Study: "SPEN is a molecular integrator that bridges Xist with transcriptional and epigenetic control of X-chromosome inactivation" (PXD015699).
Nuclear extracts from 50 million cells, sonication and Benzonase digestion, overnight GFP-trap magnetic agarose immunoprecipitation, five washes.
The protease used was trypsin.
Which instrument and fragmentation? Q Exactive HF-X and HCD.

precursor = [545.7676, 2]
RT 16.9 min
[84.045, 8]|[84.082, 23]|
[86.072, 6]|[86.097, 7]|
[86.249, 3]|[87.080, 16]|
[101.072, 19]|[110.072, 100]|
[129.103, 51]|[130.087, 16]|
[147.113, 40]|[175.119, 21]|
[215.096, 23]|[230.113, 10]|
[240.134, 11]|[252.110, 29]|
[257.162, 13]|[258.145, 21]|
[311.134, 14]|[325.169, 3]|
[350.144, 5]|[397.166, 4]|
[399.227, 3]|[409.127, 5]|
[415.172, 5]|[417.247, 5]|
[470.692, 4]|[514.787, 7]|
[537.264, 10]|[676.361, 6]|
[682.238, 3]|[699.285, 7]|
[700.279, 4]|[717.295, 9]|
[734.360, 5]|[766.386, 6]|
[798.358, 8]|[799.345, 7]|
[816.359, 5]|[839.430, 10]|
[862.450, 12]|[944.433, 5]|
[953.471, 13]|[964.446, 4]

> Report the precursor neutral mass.
From (m/z − 1.00728) × 2 we get 1089.521 Da.

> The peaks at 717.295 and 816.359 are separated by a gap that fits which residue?
The interval measures 99.064 and matches valine (V), residue mass 99.068.

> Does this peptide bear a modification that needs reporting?
The answer is no.

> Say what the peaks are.
  110.072 immonium H
  129.103 y1-H2O
  147.113 y1
  252.110 b2
  84.082 immonium K-NH3
  258.145 y2-NH3
  101.072 immonium Q
  130.087 y1-NH3
  257.162 y2-H2O
  953.471 y8
  537.264 parent-NH3^2+
  839.430 y7
  717.295 b6
  798.358 b7-H2O
  84.045 immonium Q-NH3
  799.345 b7-NH3
  699.285 b6-H2O
  676.361 y6
  816.359 b7
  415.172 b3
  944.433 b8
  350.144 b6-H2O^2+
  700.279 b6-NH3
  397.166 b3-H2O

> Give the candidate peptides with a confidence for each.
HNYQSSVQK, 99%

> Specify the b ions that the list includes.
b2, b3, b6, b7 and b8.